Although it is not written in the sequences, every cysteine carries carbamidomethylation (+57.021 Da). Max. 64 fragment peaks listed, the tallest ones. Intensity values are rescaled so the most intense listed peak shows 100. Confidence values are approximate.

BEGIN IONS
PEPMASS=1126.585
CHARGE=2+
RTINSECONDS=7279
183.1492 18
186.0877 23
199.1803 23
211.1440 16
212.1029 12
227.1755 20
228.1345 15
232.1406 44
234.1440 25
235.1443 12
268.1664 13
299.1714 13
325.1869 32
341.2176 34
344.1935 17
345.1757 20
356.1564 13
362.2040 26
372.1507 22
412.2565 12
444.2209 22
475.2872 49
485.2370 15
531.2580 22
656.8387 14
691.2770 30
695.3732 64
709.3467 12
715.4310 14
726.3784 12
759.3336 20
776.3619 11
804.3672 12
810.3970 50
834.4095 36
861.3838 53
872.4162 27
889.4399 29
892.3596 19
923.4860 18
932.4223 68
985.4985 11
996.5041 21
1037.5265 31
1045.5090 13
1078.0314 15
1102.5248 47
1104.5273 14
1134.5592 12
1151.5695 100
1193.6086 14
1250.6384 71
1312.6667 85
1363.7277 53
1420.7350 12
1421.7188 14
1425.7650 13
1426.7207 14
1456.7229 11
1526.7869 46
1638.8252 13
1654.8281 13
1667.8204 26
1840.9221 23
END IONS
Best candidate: IINAGEQYLVNNIDGYLQSK
Estimated confidence: 99%
Modified residues: none
Formula: C100H158N26O33
Calculated monoisotopic mass: 2251.1485 Da
Matched intensity: 56%
Bonds covered: 15 of 19
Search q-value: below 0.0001
Protein match: 6-phosphofructo-2-kinase domain-containing protein (NEMVEDRAFT_v1g172607, A7SNT5)
Residues: 250-269
Precursor neutral mass: 2251.155 Da
Order taken from the database: G5-E6, G15-Y16, S19-K20
Peak identities: 186.09 is internal-NA; 199.18 is a2+; 227.18 is b2+; 228.13 is internal-IN; 234.14 is y2+; 299.17 is internal-INA; 341.22 is b3+; 344.19 is y3-H2O+; 345.18 is y3-NH3+; 362.20 is y3+; 372.15 is internal-NAGE; 412.26 is b4+; 475.29 is y4+; 695.37 is y6+; 709.35 is b7-NH3+; 726.38 is b7+; 810.40 is y7+; 872.42 is b8-NH3+; 889.44 is b8+; 923.49 is y8+; 985.50 is b9-NH3+; 1037.53 is y9+; 1151.57 is y10+; 1250.64 is y11+; 1312.67 is b12-NH3+; 1363.73 is y12+; 1526.79 is y13+; 1654.83 is y14+; 1840.92 is y16+

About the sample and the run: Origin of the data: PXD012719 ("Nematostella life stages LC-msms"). Organism: Nematostella vectensis. Protein digestion was performed with trypsin. Spectra were acquired by HCD fragmentation; the instrument was Q Exactive.